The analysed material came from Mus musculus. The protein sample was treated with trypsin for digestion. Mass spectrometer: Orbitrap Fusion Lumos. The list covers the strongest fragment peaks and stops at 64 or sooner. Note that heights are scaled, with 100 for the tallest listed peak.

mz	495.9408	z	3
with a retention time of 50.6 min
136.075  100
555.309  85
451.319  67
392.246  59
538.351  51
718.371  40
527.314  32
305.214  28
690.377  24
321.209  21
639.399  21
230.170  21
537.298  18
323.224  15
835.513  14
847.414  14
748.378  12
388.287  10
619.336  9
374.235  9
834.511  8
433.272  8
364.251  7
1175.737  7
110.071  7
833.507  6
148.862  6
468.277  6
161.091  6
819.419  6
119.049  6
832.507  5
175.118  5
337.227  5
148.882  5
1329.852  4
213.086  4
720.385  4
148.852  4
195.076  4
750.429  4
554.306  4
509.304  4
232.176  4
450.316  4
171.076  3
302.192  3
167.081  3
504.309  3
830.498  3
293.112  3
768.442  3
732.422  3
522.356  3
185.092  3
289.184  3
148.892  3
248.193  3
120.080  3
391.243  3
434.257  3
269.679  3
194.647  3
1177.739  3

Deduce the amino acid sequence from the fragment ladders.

At charge 3+, a precursor m/z of 495.9408 gives a neutral mass of 1484.801 Da.

We read the y series from the C-terminus, starting from water plus a proton (19.018):
y1 451.319: +432.301 = K(+304.21)
y2 538.351: +87.032 = S
y3 639.399: +101.048 = T
y4 768.442: +129.043 = E
Taking the last y ion from MH+ leaves 717.37 = a stretch that the mass alone does not identify

b-ion series, N-terminus onward, starting at 1.007 (a proton):
b1 392.246: +391.239 = S with the terminal +304.21
b2 555.309: +163.063 = Y
b3 718.371: +163.062 = Y
b4 847.414: +129.043 = E
Gap from the last b ion to MH+ - H2O: 620.38 = a stretch that the mass alone does not identify

Match = [+304.2071]-SYYETSK[+304.2071], mass (calc.) = 1484.801 Da.

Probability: 0.99
Fragment assignments: 451.32 -> y1, 538.35 -> y2, 269.68 -> y2²⁺, 639.40 -> y3, 768.44 -> y4, 392.25 -> b1, 555.31 -> b2, 718.37 -> b3, 847.41 -> b4, 750.43 -> y4-H2O, 537.30 -> b2-H2O, 364.25 -> a1, 527.31 -> a2, 690.38 -> a3, 819.42 -> a4, 293.11 -> YE internal, 136.08 -> imm(Y), 305.21 -> intact tag